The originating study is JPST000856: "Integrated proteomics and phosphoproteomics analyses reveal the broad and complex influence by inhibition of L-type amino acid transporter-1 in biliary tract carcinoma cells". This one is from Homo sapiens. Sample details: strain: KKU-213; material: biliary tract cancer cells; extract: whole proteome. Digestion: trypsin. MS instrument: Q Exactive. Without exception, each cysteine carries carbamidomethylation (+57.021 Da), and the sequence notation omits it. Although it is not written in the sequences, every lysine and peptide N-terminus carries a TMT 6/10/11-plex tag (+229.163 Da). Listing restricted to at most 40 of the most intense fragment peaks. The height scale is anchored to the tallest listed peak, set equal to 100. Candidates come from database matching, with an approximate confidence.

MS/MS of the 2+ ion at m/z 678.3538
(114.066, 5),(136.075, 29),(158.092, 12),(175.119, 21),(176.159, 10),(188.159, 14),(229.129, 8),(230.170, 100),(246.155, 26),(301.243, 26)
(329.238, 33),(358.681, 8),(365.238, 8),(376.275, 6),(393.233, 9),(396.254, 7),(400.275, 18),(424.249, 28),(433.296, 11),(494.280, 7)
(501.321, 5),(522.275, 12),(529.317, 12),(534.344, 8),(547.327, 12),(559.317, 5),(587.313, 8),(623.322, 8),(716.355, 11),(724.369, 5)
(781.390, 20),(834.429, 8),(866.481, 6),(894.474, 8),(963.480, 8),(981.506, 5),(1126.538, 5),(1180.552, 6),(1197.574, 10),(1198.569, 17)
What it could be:
1. YETTGLSEAR | 99%
Calculated mass: 1354.6931 Da; Precursor error: -0.1 ppm; Intensity explained: 57%; Backbone bonds with an ion: 9 of 9; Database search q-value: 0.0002; Protein: Syntaxin-binding protein 2 (STXBP2, Q15833); Species: Homo sapiens; Residues the ladder does not order: none
Fragment annotation:
136.075  imm Y
158.092  y1-NH3+
175.119  y1+
229.129  y2-NH3+
230.170  tag ion
246.155  y2+
358.681  y7-NH3++
365.238  a1+
393.233  b1+
494.280  a2+
522.275  b2+
623.322  b3+
716.355  y7-NH3+
724.369  b4+
781.390  b5+
834.429  y8+
866.481  a6+
894.474  b6+
963.480  y9+
981.506  b7+